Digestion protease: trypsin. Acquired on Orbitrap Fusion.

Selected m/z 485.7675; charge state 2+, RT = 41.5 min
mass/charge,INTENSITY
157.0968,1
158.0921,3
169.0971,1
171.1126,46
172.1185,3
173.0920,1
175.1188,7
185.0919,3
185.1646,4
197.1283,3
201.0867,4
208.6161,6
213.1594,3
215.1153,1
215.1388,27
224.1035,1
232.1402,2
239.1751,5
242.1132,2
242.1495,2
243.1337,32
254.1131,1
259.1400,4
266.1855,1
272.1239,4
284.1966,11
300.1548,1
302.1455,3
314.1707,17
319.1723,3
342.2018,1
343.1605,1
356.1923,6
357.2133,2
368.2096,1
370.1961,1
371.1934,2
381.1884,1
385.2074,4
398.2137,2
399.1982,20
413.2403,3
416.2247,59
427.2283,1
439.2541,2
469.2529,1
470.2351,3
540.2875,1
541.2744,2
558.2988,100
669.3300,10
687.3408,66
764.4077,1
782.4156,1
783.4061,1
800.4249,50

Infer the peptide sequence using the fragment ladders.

Precursor record: m/z 485.7675 | charge 2+ | neutral mass 969.520 Da.

For the y series, read from the C-terminus and start from water plus a proton (19.018):
y1 175.1188: +156.1010 = R
y2 232.1402: +57.0214 = G
y3 319.1723: +87.0321 = S
y4 416.2247: +97.0524 = P
y6 558.2988: +142.0741 = a gap consistent with A + A
y7 687.3408: +129.0420 = E
y8 800.4249: +113.0841 = L/I
Delta mass, final y ion to intact peptide (MH+): 170.10 = a mass that would fit A + V, or G + L/I

b series, N-terminal residue first, counted from a proton (1.007):
b2 171.1126: +170.1053 = a mass that would fit A + V, or G + L/I
b3 284.1966: +113.0840 = L/I
b4 413.2403: +129.0437 = E

These singly charged ions give only part of the sequence: (170.1053 Da)LE(142.0741 Da)PSGR. Each L may be isoleucine.

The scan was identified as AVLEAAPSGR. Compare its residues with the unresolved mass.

170.1053 Da is AV, whose residues add up to 170.106.
142.0741 Da is AA, whose residues add up to 142.074.
The whole peptide comes to 969.524 Da, against 969.520 measured.

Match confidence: 99%
Fragment assignments:
m/z 157.10: int PS-CO
m/z 158.09: y1-NH3
m/z 169.10: int AP
m/z 171.11: b2
m/z 173.09: int EA-CO
m/z 175.12: y1
m/z 185.09: int PS
m/z 185.16: int VL-CO
m/z 201.09: int EA
m/z 213.16: int VL
m/z 215.12: y2-NH3
m/z 215.14: int LE-CO
m/z 224.10: int PSG-H2O
m/z 232.14: y2
m/z 242.11: int PSG
m/z 243.13: int LE
m/z 254.11: int EAA-H2O
m/z 266.19: b3-H2O
m/z 272.12: int EAA
m/z 284.20: b3
m/z 302.15: y3-NH3
m/z 314.17: int LEA
m/z 319.17: y3
m/z 342.20: int VLE
m/z 385.21: int LEAA
m/z 398.21: y4-H2O
m/z 399.20: y4-NH3
m/z 413.24: b4
m/z 416.22: y4
m/z 469.25: y5-H2O
m/z 470.24: y5-NH3
m/z 540.29: y6-H2O
m/z 541.27: y6-NH3
m/z 558.30: y6
m/z 669.33: y7-H2O
m/z 687.34: y7
m/z 782.42: y8-H2O
m/z 783.41: y8-NH3
m/z 800.42: y8